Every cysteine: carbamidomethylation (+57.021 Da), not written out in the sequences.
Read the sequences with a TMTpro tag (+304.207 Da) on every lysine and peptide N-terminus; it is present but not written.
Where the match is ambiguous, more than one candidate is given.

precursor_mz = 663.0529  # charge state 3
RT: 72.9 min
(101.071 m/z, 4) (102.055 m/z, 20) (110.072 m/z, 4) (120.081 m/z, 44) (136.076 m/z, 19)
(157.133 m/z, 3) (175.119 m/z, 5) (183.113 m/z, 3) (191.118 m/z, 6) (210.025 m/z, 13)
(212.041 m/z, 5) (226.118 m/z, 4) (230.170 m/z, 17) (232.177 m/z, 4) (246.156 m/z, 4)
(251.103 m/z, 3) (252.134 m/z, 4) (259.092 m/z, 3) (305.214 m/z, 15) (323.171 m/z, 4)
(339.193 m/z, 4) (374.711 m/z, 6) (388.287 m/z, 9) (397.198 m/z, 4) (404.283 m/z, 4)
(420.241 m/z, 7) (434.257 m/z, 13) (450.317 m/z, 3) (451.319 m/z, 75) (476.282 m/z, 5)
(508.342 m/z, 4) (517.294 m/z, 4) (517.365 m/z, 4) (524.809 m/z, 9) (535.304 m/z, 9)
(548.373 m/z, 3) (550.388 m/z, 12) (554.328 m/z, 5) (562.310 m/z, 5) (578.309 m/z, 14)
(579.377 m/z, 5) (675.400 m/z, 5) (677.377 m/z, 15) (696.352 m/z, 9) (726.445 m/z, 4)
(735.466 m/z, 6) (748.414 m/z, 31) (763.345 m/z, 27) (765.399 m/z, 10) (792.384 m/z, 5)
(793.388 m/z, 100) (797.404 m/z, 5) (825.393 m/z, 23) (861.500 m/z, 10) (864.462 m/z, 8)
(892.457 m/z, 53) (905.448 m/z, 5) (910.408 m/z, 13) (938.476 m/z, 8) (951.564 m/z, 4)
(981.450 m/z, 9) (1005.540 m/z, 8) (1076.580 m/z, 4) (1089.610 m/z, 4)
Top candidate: GSEVALLDYGQVK, probability 0.99
PTMs: only the fixed ones
Calculated mass: 1986.1283 Da
Mass error: +4.3 ppm
Explained intensity: 30%
Bond coverage: 8 of 12
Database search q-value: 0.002
Identified fragments: 101.071 immonium Q, 102.055 immonium E, 136.076 immonium Y, 305.214 whole tag, 451.319 y1+, 550.388 y2+, 578.309 b3+, 677.377 b4+, 735.466 y4+, 748.414 b5+, 861.500 b6+, 1089.610 b8+
Likely interfering peptide: DFEELPPGAFQK, charge 3, m/z 662.70; its peaks: 579.377 y2+, 696.352 b3+, 726.445 y3+, 825.393 b4+, 938.476 b5+

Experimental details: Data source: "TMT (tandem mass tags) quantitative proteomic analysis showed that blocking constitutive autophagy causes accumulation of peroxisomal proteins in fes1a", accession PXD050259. This sample is of Arabidopsis thaliana origin. The sample: material: seedlings; medium: MS solid medium. The protease used was trypsin. Tandem mass spectra were obtained on Q Exactive HF by means of HCD fragmentation.